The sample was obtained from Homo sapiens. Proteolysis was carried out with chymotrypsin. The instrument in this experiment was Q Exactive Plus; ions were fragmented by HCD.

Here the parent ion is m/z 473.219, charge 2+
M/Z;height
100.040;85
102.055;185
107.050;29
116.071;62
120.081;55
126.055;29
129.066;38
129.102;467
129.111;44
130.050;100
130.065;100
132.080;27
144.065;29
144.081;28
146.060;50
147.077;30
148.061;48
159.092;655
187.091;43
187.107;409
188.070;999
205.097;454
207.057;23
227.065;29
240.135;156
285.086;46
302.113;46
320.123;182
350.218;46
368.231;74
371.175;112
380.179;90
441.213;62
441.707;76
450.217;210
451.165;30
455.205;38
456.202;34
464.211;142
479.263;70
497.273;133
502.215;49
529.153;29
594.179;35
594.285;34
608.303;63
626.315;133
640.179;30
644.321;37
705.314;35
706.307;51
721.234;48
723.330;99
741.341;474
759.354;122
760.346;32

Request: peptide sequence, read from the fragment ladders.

Converting the precursor at m/z 473.219 (2+) to neutral mass gives 944.423 Da.

Beginning at water plus a proton (19.018), read the y ions from the C-terminus:
y1 205.097: +186.079 = W
y2 320.123: +115.026 = D
y 706.307: +386.184 = an unread stretch
Last y ion to MH+: 239.12 = an unread stretch

Here is the b series, read from the N-terminus and starting from a proton (1.007):
b 240.135: +239.128 = an unread stretch
b 368.231: +128.096 = K
b 497.273: +129.042 = E
b 626.315: +129.042 = E
b 741.341: +115.026 = D
Last b -> MH+ - H2O (whole peptide): 186.08 = W

Result: <239.128>KEEDW, incomplete where a mass is shown.

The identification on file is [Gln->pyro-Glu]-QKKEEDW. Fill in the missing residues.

The gap of 239.128 is [Gln->pyro-Glu]-QK, calculated 239.127.
Whole peptide: calculated 944.424 Da, measured 944.423.

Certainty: confident
Fragment annotation: 205.097 is y1, 320.123 is y2, 706.307 is y5, 240.135 is b2, 368.231 is b3, 497.273 is b4, 626.315 is b5, 741.341 is b6, 371.175 is b6++, 302.113 is y2-H2O, 350.218 is b3-H2O, 479.263 is b4-H2O, 608.303 is b5-H2O, 723.330 is b6-H2O, 464.211 is precursor-H2O++, 502.215 is int. KEED, 102.055 is immonium E, 159.092 is immonium W